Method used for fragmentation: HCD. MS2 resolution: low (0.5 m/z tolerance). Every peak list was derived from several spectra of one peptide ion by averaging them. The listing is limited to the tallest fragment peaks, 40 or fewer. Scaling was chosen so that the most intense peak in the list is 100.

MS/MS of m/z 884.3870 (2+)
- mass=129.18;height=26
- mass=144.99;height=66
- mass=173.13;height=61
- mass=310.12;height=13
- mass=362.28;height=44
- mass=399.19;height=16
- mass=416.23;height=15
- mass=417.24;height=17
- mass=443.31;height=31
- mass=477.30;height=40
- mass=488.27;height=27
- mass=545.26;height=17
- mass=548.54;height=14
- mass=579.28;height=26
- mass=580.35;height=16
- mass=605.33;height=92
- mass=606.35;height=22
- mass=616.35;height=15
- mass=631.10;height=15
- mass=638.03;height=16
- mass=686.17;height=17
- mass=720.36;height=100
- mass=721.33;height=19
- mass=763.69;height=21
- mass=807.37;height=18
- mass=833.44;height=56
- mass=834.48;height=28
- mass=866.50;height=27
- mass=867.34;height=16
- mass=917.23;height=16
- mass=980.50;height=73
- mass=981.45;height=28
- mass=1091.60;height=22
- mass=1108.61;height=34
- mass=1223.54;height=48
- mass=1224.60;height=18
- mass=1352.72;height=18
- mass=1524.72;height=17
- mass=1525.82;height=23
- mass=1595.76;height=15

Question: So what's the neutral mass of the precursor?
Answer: (m/z − 1.00728) × 2 = 1766.759 Da.

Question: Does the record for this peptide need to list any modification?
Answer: No, none.

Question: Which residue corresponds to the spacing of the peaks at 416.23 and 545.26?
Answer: It works out to 129.03, which fits glutamate (E) (residue mass 129.04).

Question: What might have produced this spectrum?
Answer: TAAGDEDQFLDGADGGTK (high)

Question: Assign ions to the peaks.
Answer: y4 at 362.28; y5 +D at 477.30; y7 +GA at 605.33; y8 +D at 720.36; y9 +L at 833.44; y9^2 at 417.24; y10 +F at 980.50; y11 +Q at 1108.61; y12 +D at 1223.54; y13 +E at 1352.72; y15 +GD at 1524.72; y16 +A at 1595.76; b2 +TA at 173.13; b5 +AGD at 416.23; b6 +E at 545.26; y1-H2O at 129.18; y11-NH3 at 1091.60; b5-NH3 at 399.19; a2 at 144.99; y7 iso1 at 606.35; y8 iso1 at 721.33; y9 iso1 at 834.48; y10 iso1 at 981.45; y12 iso1 at 1224.60